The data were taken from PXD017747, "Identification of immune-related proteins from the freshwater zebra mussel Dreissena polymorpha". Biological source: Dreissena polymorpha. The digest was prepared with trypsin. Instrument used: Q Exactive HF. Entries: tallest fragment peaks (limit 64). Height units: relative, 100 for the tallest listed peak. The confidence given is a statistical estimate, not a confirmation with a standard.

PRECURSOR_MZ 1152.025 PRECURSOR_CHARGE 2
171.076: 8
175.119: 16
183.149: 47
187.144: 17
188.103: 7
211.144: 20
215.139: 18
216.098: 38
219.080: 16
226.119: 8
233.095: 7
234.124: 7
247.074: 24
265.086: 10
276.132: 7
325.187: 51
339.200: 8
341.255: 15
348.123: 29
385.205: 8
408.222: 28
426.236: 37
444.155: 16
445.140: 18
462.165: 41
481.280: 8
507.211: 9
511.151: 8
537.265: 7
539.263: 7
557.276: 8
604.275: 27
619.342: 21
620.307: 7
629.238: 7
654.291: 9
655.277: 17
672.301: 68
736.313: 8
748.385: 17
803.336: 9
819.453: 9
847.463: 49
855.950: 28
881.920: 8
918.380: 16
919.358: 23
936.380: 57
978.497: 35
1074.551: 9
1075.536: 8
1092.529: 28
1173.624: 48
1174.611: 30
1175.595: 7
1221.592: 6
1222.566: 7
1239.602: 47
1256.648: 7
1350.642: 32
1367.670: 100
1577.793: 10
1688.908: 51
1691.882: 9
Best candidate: KLVYDEVMNFQPINTMDMD (0.99)
Formula: C100H155N23O33S3
Theoretical neutral mass: 2302.0320 Da
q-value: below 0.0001
Residues the ladder does not order: K1-V3, Y4-D5, P12-I13, N14-T15, M16-D17, M18-D19
Assignments: 247.074 y2-18 | 265.086 y2 | 325.187 internal PIN | 339.200 internal QPI | 341.255 b3 | 348.123 internal TMD | 426.236 internal PINT | 462.165 internal NTMD | 507.211 internal VYDE | 511.151 y4 | 557.276 internal PINTM | 619.342 b5 | 620.307 b10(2+) | 672.301 internal PINTMD | 748.385 b6 | 847.463 b7 | 918.380 y8-18 | 919.358 y8-17 | 936.380 y8 | 978.497 b8 | 1092.529 b9 | 1221.592 b10-18 | 1222.566 b10-17 | 1239.602 b10 | 1350.642 b11-17 | 1367.670 b11 | 1577.793 b13